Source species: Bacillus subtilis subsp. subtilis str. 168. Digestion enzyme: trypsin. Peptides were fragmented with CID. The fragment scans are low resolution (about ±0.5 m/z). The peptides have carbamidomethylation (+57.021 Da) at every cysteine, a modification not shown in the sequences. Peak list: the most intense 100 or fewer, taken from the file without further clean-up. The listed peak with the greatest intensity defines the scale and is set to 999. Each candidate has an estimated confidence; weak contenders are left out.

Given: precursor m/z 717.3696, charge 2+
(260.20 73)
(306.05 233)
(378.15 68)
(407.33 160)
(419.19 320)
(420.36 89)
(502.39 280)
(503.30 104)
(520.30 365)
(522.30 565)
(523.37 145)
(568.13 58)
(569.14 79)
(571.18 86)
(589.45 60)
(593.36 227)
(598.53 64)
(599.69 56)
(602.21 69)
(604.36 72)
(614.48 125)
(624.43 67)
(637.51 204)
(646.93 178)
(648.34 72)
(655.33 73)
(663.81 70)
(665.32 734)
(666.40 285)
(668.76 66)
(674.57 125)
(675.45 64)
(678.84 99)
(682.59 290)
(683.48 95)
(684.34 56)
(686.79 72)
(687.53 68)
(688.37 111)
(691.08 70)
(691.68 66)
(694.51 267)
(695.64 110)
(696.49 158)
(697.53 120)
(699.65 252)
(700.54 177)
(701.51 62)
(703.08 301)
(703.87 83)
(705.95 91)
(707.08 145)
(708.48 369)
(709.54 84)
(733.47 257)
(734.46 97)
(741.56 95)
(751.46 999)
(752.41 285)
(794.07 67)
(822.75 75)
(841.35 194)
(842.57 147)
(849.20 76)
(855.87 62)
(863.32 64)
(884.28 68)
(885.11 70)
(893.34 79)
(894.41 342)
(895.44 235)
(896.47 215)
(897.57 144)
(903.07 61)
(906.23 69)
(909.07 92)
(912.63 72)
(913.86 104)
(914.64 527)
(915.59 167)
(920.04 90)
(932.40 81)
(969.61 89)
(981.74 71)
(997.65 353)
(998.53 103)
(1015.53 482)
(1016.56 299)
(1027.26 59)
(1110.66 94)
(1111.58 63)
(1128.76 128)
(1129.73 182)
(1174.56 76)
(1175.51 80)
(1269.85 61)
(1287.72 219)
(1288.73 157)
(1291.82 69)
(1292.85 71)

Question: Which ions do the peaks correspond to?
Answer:
ion	m/z
y2	260.20
b2	306.05
y3	407.33
b3	419.19
b3 iso1	420.36
b4	520.30
y4	522.30
y4 iso1	523.37
y5	593.36
a5	655.33
b5-18	665.32
b5-18 iso1	666.40
y6	694.51
y6 iso1	695.64
precursor-18^2	708.48
y7	751.46
y7 iso1	752.41
b7	841.35
b8-18	894.41
b8-18 iso1	895.44
y8	914.64
y8 iso1	915.59
y9	1015.53
y9 iso1	1016.56
y10-18	1110.66
y10	1128.76
b10	1174.56
b11	1287.72
b11 iso1	1288.73
y11	1291.82

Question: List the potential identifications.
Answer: [+43.0058]-VYITYGTADFLK
Est. probability: 85%

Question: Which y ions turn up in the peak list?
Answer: y2, y3, y4, y5, y6, y7, y8, y9, y10 and y11.

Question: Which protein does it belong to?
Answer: Heme-degrading monooxygenase HmoB (hmoB, P38049), residues 3 to 14.

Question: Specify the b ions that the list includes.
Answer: b2, b3, b4, b7, b10 and b11.